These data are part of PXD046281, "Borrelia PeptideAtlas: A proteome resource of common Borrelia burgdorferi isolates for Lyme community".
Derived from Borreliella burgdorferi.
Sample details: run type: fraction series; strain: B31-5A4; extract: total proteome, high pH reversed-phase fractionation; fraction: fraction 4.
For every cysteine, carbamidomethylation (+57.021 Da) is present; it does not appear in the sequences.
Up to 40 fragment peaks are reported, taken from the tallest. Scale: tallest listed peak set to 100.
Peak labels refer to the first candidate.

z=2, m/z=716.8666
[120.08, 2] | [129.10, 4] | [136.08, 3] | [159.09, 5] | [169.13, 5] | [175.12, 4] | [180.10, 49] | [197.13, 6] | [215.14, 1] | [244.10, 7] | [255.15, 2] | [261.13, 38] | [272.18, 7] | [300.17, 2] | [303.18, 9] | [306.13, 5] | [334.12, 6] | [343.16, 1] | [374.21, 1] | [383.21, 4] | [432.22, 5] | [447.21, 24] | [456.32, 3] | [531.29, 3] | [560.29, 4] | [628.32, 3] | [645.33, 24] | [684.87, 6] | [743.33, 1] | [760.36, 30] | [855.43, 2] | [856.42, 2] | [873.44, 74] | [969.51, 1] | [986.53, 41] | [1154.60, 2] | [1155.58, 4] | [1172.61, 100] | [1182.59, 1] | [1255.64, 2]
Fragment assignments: y(1) at 175.12; y(3) at 303.18; y(4) at 432.22; y(5) at 531.29; y(6) at 645.33; y(7) at 760.36; y(8) at 873.44; y(9) at 986.53; y(10) at 1172.61; b(2) at 261.13; b(3) at 447.21; b(4) at 560.29; y(7)-NH3 at 743.33; y(8)-H2O at 855.43; y(8)-NH3 at 856.42; y(9)-NH3 at 969.51; y(10)-H2O at 1154.60; y(10)-NH3 at 1155.58; y(11)-CH4SO at 1255.64; b(2)-CH4SO at 197.13; b(3)-CH4SO at 383.21; parent-CH4SO++ at 684.87; WI-CO internal at 272.18; WI internal at 300.17; M[Oxidation]W-CO internal at 306.13; M[Oxidation]W internal at 334.12; LDN internal at 343.16; Imm-W at 159.09
ID: IM[Oxidation]WILDNVEGAR [very strong]
PTMs: oxidation on M2 | Molecular formula: C63H101N17O19S | Theoretical neutral mass: 1431.7180 Da | Precursor mass error: +0.4 ppm | Backbone bonds with an ion: 9 of 11 | Neutral mass: 1431.719 Da